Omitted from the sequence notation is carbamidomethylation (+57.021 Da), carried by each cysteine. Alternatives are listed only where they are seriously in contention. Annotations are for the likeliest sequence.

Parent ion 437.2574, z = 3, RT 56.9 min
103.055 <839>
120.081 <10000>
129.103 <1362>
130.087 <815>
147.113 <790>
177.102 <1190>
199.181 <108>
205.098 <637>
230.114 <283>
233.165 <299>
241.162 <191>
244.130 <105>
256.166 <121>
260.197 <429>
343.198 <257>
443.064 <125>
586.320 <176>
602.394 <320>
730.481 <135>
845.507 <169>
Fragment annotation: 147.113 y1, 260.197 y2, 602.394 y6, 730.481 y7, 845.507 y8, 205.098 b2, 129.103 y1-H2O, 130.087 y1-NH3, 177.102 a2, 230.114 internal-SAA, 244.130 internal-DK, 256.166 internal-AAL, 343.198 internal-SAAL, 120.081 Imm-F
Potential peptides: {"FGFLDKSAALLK": "99%"}
Modified residues: none | Elemental formula: C63H100N14O16 | Calculated monoisotopic mass: 1308.7442 Da | Precursor error: +4.7 ppm | Intensity explained: 91% | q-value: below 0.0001 | Neutral mass: 1308.750 Da | Order taken from the database: F1-G2, F3-L4, S7-L10

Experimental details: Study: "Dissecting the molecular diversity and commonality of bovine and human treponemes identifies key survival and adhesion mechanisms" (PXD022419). Recorded for this sample: material: cell pellet. The proteins underwent trypsin digestion. The experiment used Q Exactive as its mass spectrometer.